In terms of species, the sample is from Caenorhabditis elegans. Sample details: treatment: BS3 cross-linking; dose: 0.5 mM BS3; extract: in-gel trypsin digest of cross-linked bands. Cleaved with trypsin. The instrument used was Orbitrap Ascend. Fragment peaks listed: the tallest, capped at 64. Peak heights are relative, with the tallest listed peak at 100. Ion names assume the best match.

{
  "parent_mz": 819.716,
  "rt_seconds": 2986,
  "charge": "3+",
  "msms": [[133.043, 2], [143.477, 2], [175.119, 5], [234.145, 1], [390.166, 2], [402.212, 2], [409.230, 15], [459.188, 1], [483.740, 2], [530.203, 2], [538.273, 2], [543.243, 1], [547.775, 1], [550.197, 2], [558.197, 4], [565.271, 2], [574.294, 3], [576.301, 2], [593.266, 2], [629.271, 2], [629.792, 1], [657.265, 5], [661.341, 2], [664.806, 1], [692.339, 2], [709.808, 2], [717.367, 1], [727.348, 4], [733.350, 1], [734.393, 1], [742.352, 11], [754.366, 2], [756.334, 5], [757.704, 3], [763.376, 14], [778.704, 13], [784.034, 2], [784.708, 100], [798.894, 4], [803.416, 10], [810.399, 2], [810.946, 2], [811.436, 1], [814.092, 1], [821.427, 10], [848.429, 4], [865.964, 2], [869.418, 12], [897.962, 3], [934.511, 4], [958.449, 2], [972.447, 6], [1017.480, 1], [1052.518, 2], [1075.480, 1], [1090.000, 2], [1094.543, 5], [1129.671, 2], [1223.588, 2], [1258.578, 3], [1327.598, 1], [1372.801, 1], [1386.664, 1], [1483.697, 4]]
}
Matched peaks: y_1 at 175.119, y_3 at 409.230, y_4 at 538.273, y_10++ at 664.806, b_5 at 558.197, b_6 at 657.265, b_7 at 756.334, b_8 at 869.418, b_9++ at 483.740, b_10++ at 565.271, b_11 at 1258.578, b_11++ at 629.792, b_12++ at 709.808, b_6-CH4SO at 593.266, b_7-CH4SO at 692.339, a_5 at 530.203, a_6 at 629.271, imm. C(cam) at 133.043
Match: M(ox)TDGHVVLPYEC(cam)ISM(cam)IEPHR
Estimated confidence: 0.65
Precursor neutral mass: 2456.126 Da